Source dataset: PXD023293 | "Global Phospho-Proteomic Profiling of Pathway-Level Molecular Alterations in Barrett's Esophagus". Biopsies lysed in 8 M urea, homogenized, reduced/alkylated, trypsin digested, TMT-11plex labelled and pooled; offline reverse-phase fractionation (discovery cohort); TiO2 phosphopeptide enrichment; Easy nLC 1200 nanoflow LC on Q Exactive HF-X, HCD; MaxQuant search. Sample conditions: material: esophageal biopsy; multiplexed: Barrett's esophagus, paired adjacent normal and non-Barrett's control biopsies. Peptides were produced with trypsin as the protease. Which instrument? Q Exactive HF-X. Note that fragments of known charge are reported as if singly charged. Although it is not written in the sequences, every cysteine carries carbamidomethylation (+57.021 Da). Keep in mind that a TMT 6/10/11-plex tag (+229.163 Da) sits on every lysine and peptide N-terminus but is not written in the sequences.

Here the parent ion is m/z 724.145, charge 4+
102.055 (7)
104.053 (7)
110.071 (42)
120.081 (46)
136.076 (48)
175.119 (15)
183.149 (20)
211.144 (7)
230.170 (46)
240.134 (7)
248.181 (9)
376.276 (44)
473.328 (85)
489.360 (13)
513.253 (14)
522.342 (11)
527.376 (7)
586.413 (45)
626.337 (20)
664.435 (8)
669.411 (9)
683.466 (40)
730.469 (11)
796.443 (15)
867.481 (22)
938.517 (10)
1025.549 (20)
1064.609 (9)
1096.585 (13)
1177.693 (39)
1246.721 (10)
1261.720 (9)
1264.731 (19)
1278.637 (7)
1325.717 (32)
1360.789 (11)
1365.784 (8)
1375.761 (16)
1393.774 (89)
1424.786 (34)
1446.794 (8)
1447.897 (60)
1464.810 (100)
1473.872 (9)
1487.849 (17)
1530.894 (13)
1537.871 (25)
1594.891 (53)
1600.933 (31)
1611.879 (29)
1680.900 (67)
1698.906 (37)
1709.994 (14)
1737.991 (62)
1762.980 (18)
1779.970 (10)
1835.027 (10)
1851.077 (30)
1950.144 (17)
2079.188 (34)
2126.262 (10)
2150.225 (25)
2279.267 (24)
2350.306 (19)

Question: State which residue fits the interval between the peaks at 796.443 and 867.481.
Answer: The gap comes to 71.038. The residue that fits is alanine (A), residue mass 71.037.

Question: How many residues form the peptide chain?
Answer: It has 23 residues.

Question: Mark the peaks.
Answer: 175.119 y1 +R | 513.253 y4 +SHN | 626.337 y5 +L | 796.443 y7 +AV | 867.481 y8 +A | 938.517 y9 +A | 1025.549 y10 +S | 1096.585 y11 +A | 1064.609 b5 | 1177.693 b6 +L | 1264.731 b7 +S | 1393.774 b8 +E | 1464.810 b9 +A | 1611.879 b10 +F | 1698.906 b11 +S | 683.466 b2-18 | 1246.721 b7-18 | 1375.761 b8-18 | 1446.794 b9-18 | 1680.900 b11-18 | 1779.970 b12-18 | 1365.784 a8 | 102.055 imm(E) | 110.071 imm(H) | 120.081 imm(F) | 230.170 tag ion

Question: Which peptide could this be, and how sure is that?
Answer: KNFESLSEAFSVASAAAVLSHNR (0.99)